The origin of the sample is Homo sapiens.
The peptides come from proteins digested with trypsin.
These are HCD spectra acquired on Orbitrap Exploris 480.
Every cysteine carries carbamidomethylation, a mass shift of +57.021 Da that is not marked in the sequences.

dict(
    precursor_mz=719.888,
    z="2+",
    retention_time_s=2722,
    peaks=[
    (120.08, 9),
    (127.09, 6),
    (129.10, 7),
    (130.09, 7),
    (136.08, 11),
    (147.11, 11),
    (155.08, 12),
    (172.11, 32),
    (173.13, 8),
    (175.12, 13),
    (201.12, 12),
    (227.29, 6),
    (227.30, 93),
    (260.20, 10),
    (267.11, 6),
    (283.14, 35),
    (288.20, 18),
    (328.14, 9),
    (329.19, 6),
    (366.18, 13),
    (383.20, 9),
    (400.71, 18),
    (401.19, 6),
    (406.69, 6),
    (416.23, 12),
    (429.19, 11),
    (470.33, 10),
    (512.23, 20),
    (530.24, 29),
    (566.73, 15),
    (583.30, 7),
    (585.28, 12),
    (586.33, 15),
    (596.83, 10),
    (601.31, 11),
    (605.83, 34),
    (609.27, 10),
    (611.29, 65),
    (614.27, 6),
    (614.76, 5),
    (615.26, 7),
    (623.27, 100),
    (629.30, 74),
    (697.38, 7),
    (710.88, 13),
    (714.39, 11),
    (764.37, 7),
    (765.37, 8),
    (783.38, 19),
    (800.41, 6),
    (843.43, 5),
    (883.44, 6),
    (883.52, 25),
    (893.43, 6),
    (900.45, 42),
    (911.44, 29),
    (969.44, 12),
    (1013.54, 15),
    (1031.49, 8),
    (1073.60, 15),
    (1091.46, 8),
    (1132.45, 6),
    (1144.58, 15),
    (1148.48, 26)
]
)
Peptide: VEHW[+3.9949]GLDQPLLK
Match probability: 0.90
Modified residues: oxidation to kynurenine on W4
Theoretical neutral mass: 1437.7616 Da
Explained intensity: 16%
Cleavages seen: 6 of 11
Source protein: HLA class II histocompatibility antigen, DP alpha 1 chain (HLA-DPA1, P20036)
Location: 196-207
Organism: Homo sapiens
Measured neutral mass: 1437.761 Da
Residues the ladder does not order: V1-E2, G5-Q8, P9-L10
Fragment ions: {"605.83": "y10(2+)", "883.52": "y8", "1073.60": "y9", "366.18": "b3", "710.88": "p-18(2+)", "201.12": "a2", "969.44": "b8", "147.11": "y1", "260.20": "y2", "596.83": "y10-18(2+)", "470.33": "y4", "130.09": "y1-17", "129.10": "y1-18"}